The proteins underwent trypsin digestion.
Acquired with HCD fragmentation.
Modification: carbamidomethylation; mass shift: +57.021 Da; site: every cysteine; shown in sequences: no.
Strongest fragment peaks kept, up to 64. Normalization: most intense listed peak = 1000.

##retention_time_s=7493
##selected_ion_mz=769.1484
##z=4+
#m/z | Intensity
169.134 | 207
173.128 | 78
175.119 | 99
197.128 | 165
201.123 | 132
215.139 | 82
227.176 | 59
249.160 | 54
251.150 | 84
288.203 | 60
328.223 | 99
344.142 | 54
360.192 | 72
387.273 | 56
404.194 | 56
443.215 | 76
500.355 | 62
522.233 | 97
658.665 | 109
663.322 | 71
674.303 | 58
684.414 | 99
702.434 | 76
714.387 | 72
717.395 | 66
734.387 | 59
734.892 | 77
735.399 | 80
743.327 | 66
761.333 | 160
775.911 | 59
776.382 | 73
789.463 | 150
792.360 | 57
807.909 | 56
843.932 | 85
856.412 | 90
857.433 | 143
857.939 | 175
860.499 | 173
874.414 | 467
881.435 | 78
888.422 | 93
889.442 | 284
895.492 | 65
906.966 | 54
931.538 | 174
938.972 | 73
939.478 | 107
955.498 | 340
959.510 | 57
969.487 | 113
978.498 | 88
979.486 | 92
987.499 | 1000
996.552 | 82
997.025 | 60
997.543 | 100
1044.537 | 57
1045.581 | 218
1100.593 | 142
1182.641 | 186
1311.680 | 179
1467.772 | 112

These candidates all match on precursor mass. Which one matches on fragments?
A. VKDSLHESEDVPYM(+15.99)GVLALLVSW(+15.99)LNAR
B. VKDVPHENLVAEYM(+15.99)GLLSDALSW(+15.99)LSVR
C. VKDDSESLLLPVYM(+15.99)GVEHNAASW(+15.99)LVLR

Option C: VKDDSESLLLPVYM(+15.99)GVEHNAASW(+15.99)LVLR. Count the b and y ions that match: 2 for A, 1 for B and 22 for C.

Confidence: highly likely, 90%
Peak annotations: y1 = 175.12; y2 = 288.20; y3 = 387.27; y4 = 500.36; y5 = 702.43; y6 = 789.46; y7 = 860.50; y8 = 931.54; y9 = 1045.58; y10 = 1182.64; y11 = 1311.68; y13 = 1467.77; y13^2+ = 734.39; y14^2+ = 807.91; y15^2+ = 889.44; y16^2+ = 938.97; y17^3+ = 658.67; b6 = 674.30; b7 = 761.33; b8 = 874.41; b9 = 987.50; b10 = 1100.59; y14-CH4SO^2+ = 775.91; y17-H2O^2+ = 978.50; b7-H2O = 743.33; b8-H2O = 856.41; b9-H2O = 969.49; a9 = 959.51; internal PV-CO = 169.13; internal SL-CO = 173.13; internal PV = 197.13; internal SL = 201.12; internal LL = 227.18; internal PVY = 360.19; internal PVYM(+15.99)GV = 663.32; y13^2+ iso1 = 734.89; y13^2+ iso2 = 735.40; y16^2+ iso1 = 939.48